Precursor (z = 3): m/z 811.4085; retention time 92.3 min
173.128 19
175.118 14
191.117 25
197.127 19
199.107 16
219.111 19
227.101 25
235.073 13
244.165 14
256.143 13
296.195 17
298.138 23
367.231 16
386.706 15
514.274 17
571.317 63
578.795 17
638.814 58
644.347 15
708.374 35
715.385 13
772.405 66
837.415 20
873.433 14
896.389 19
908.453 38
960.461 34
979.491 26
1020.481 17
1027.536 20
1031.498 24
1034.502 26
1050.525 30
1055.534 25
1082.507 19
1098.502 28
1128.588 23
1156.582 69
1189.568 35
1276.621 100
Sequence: EAGLFC[Carbamidomethyl]DITLRTNGQPYLAHR (confidence 0.60)
Measured neutral mass: 2431.204 Da
Ions assigned: y1 at 175.12, y9 at 1055.53, y10 at 1156.58, y10^2 at 578.80, y17^2 at 1031.50, b11 at 1276.62, b11^2 at 638.81, b17-17^2 at 960.46

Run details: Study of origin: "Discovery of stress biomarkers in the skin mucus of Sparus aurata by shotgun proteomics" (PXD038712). Sample from Sparus aurata. Sample conditions: material: skin mucus; treatment: hypoxia. Protease: trypsin. Data were collected on Q Exactive.